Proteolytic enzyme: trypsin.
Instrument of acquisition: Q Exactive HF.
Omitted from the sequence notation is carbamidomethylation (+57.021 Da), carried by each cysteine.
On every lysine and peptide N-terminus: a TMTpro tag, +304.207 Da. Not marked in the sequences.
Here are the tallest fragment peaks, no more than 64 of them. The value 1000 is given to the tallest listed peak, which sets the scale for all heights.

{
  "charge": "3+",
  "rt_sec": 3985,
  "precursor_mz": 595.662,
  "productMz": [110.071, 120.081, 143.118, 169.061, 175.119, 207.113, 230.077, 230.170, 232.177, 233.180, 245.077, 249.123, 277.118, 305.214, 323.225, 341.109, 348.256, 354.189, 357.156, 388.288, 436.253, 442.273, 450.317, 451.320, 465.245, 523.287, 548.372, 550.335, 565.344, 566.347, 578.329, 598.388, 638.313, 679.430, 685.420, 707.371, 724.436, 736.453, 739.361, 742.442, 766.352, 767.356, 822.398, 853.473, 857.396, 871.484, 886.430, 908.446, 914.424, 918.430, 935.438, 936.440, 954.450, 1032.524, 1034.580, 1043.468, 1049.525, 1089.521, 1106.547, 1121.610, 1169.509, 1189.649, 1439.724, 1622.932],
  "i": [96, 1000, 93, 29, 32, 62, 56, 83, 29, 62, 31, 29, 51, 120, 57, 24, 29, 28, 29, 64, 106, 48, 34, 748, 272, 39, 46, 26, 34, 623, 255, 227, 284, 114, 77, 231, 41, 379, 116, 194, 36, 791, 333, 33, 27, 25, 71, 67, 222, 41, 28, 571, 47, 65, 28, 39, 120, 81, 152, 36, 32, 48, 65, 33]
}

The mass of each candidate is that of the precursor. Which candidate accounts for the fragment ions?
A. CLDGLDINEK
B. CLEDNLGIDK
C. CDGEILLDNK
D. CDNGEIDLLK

Which one? B, CLEDNLGIDK. b and y ions that find a matching peak: 3 for A, 11 for B, 2 for C and 2 for D.

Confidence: 99%
Fragment matches:
230.077 internal DN
245.077 internal ED
305.214 whole tag
451.320 y(1)
465.245 b(1)
550.335 a(2)
566.347 y(2)
578.329 b(2)
679.430 y(3)
707.371 b(3)
736.453 y(4)
822.398 b(4)
908.446 a(5)
918.430 b(5)-H2O
936.440 b(5)
1049.525 b(6)
1089.521 b(7)-NH3
1106.547 b(7)